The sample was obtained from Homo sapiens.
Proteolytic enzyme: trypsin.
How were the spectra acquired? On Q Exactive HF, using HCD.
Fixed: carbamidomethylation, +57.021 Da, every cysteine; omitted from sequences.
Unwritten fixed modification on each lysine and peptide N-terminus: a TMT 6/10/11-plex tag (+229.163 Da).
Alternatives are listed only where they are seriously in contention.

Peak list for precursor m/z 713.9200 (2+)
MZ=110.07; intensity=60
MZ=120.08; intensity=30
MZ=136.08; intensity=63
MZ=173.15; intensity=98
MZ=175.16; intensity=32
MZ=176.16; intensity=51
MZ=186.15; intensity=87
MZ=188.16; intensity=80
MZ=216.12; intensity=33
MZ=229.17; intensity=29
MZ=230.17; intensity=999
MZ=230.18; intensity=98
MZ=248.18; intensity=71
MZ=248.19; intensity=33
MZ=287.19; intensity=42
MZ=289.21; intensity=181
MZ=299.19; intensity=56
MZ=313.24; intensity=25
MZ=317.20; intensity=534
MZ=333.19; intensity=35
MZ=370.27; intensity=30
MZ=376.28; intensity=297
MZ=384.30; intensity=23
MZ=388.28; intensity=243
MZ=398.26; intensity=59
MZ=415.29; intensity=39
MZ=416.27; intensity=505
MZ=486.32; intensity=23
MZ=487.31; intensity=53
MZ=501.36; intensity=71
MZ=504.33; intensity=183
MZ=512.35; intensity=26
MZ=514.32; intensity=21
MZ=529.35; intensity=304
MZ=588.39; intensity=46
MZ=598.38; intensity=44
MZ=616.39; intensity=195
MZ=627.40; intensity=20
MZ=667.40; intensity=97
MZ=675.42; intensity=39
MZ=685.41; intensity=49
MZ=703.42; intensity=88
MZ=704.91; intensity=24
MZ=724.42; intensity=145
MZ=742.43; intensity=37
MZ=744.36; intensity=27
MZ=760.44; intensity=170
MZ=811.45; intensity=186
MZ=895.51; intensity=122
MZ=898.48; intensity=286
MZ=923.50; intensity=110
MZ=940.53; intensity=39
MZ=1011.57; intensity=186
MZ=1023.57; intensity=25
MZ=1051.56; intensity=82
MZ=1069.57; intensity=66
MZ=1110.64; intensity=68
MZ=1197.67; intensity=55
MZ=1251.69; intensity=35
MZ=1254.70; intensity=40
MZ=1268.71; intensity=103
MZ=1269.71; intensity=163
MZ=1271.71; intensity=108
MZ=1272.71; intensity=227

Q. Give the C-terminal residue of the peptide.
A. Lysine, written K.

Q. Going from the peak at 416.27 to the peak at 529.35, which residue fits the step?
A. The difference is 113.08, which corresponds to leucine or isoleucine (L/I), residue mass 113.08.

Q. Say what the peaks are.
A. y1 +K (376.28) | y2 +Q (504.33) | y3 +Y (667.40) | y4 +G (724.42) | y5 +S (811.45) | y6 +S (898.48) | y7 +L (1011.57) | y8 +V (1110.64) | b1 +S (317.20) | b2 +V (416.27) | b3 +L (529.35) | b4 +S (616.39) | b5 +S (703.42) | b6 +G (760.44) | b7 +Y (923.50) | b8 +Q (1051.56) | y2-H2O (486.32) | y2-NH3 (487.31) | b2-H2O (398.26) | b4-H2O (598.38) | b5-H2O (685.41) | b6-H2O (742.43) | a1 (289.21) | a2 (388.28) | a3 (501.36) | a4 (588.39) | a5 (675.42) | a7 (895.51) | a8 (1023.57) | precursor-H2O^2 (704.91) | immonium Y (136.08) | whole tag (230.17)

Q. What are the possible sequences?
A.
- SVLSSGYQK (99%)

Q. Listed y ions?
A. y1, y2, y3, y4, y5, y6, y7 and y8.

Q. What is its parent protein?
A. Torsin-1A-interacting protein 1 (TOR1AIP1, Q5JTV8), residues 277 to 285.

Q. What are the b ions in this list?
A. b1, b2, b3, b4, b5, b6, b7 and b8.

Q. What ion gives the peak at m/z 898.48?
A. At m/z 898.48 the ion is y6, which denotes the last 6 residues (SSGYQK), charge 1+.